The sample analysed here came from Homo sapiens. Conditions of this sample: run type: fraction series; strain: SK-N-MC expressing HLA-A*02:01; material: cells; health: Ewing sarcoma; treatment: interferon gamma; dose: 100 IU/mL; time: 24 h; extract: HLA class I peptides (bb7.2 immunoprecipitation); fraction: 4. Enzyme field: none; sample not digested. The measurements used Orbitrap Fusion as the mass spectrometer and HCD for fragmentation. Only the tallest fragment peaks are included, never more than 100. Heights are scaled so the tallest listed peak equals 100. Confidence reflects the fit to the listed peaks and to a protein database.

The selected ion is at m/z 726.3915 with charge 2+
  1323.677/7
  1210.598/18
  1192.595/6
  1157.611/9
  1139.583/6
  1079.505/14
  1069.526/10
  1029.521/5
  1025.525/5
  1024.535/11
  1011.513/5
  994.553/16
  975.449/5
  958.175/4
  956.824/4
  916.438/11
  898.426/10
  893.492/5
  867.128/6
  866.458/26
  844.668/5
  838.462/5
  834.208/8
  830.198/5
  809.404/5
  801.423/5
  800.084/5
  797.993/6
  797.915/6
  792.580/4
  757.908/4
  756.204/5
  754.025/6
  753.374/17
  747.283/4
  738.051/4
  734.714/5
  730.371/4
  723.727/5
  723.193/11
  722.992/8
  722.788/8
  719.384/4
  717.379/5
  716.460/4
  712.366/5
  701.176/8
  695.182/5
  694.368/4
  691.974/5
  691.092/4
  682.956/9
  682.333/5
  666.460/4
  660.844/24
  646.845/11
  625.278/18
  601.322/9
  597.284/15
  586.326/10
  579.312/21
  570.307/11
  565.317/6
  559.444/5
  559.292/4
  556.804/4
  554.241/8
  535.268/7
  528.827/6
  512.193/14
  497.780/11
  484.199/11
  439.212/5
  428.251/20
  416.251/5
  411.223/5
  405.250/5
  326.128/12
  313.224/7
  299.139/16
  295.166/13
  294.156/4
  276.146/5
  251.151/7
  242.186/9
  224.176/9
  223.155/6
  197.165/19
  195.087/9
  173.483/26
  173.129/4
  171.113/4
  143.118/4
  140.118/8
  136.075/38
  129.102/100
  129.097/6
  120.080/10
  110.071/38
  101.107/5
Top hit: KIADMGHLKYYL (secure)
Chemical formula: C68H106N16O17S | Monoisotopic mass: 1450.7643 Da | Intensity explained: 40% | Backbone bonds with an ion: 10 of 11 | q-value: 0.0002 | Protein: Proliferating cell nuclear antigen (PCNA, P12004) | Position in protein: 240-251 | Protein's organism: Homo sapiens | Neutral mass: 1450.768 Da | Order not shown by the fragments: G6-H7
Explained peaks: [(136.08, "immonium Y"), (110.07, "immonium H"), (866.46, "b8"), (660.84, "b11²⁺"), (579.31, "b10²⁺"), (428.25, "b4"), (1210.60, "y10"), (753.37, "b7"), (994.55, "b9"), (597.28, "y10-NH3²⁺"), (295.17, "y2"), (326.13, "MGH internal"), (1024.54, "y8"), (570.31, "b10-H2O²⁺"), (497.78, "b9²⁺"), (586.33, "y4"), (242.19, "b2"), (1157.61, "b10"), (224.18, "b2-H2O"), (313.22, "b3"), (1323.68, "y11"), (1192.60, "y10-H2O"), (405.25, "LKY internal"), (101.11, "a1"), (893.49, "y7"), (717.38, "precursor-H2O²⁺"), (439.21, "MGHL internal"), (838.46, "a8"), (411.22, "b4-NH3"), (559.29, "b5")]